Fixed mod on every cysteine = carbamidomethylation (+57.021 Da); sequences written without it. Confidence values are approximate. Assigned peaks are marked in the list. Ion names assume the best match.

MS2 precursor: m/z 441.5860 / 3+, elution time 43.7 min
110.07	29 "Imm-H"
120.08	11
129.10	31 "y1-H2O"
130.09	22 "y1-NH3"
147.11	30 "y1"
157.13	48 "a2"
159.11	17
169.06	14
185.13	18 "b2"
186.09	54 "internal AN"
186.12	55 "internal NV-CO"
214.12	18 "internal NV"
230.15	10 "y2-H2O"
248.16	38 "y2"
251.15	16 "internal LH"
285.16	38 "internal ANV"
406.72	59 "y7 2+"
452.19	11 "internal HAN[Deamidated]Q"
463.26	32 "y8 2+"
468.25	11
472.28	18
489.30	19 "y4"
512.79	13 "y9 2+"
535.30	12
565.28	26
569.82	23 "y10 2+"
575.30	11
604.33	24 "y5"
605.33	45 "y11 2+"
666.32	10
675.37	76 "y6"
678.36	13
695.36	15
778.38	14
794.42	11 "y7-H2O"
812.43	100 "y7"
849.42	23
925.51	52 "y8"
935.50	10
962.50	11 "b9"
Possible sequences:
1) LANVLHAN[Deamidated]QLTK (0.98)
Modified residues: deamidation on N8 | Chemical formula: C58H99N17O18 | Error: +0.6 ppm | Intensity explained: 81% | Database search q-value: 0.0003 | Neutral mass: 1321.736 Da | Order not shown by the fragments: none

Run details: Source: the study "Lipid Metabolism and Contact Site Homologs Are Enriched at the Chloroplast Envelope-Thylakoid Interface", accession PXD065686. The sample under study is from Lathyrus oleraceus. Recorded for this sample: material: chloroplast membrane fraction; extract: sucrose gradient membrane fraction, in-gel tryptic digest. The protein sample was treated with trypsin for digestion. The peptides were measured on Orbitrap Eclipse.